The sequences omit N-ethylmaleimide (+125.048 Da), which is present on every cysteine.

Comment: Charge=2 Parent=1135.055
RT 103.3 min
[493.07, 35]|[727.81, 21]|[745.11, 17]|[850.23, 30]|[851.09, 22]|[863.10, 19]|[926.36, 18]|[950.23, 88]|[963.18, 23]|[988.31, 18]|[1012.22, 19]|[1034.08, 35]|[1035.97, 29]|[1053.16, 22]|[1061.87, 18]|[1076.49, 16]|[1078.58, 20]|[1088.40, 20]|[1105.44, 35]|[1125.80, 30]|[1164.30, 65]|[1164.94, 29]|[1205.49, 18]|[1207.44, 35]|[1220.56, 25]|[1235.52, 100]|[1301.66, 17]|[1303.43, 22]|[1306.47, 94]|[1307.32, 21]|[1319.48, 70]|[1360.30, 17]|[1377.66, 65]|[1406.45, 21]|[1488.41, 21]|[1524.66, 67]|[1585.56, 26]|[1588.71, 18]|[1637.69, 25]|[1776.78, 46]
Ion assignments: y5 493.07, b7 745.11, y8 863.10, y9 950.23, b9 963.18, b10 1034.08, y21-H2O²⁺ 1076.49, b11-NH3 1088.40, b11 1105.44, parent-H2O²⁺ 1125.80, y11 1164.30, b12 1220.56, y12 1235.52, b13-H2O 1301.66, y13 1306.47, y13 iso1 1307.32, b13 1319.48, y14 1377.66, b14 1406.45, y15 1524.66, y16 1637.69, b17 1776.78
Sequence: VSNAEMIFAAADVSEQISTASK (good)
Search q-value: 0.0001

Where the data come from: Peptides were produced with trypsin as the protease. Peptides were fragmented with CID and the spectra were recorded on Orbitrap Fusion Lumos. MS2 resolution: low (0.5 m/z tolerance).